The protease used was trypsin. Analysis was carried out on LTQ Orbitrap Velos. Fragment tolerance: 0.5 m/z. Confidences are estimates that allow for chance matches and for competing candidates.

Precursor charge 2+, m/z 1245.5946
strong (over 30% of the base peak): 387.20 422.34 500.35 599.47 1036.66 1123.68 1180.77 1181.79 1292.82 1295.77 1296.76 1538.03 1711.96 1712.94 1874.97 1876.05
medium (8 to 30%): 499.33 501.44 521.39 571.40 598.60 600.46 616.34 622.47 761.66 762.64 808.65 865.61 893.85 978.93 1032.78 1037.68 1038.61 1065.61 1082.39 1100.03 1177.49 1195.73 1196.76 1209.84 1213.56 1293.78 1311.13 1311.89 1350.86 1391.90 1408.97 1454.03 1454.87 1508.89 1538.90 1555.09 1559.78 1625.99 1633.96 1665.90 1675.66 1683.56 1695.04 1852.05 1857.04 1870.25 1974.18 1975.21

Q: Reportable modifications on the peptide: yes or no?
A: Yes, it has propionamide on C7.

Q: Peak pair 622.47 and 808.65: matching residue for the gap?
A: The spacing comes out at 186.18. That corresponds to tryptophan (W), residue mass 186.08.

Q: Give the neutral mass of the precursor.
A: With 1.00728 as the proton mass, (m/z − 1.00728) × 2 = 2489.175 Da.

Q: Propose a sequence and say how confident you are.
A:
- QQFLVYC[Propionamide]EIDGSGNGWTVFQK (prob. 90%)

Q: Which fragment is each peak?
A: 1180.77 y(11); 1711.96 y(15); 1874.97 y(16); 1876.05 y(16) iso1; 1295.77 y(12); 1181.79 y(11) iso1; 1712.94 y(15) iso1; 1036.66 y(9); 1538.03 y(14); 1292.82 b(10)-H2O; 422.34 y(3); 1123.68 y(10); 1296.76 y(12) iso1; 599.47 b(5)-NH3; 500.35 b(4)-NH3; 622.47 y(5); 762.64 b(6)-NH3; 1293.78 b(10)-H2O iso1; 1408.97 y(13); 1195.73 b(9); 865.61 y(7); 1454.87 b(12); 1975.21 y(17) iso1; 1974.18 y(17); 1391.90 y(13)-NH3; 1037.68 y(9) iso1; 1065.61 b(8)-NH3; 1857.04 y(16)-H2O; 600.46 b(5)-NH3 iso1; 499.33 b(4)-H2O; 1196.76 b(9) iso1; 521.39 y(4); 761.66 b(6)-H2O; 1538.90 y(14) iso1; 808.65 y(6); 1625.99 b(14); 1665.90 b(15)-NH3; 501.44 b(4)-NH3 iso1; 616.34 b(5)

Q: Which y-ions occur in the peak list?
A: y3, y4, y5, y6, y7, y9, y10, y11, y12, y13, y14, y15, y16 and y17.

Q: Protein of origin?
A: Fibrinogen gamma chain (JEQ12_007052, A0A835ZR75), residues 250 to 270; number of other genes with the same peptide: 1.

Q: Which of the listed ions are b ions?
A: b5, b9, b12 and b14.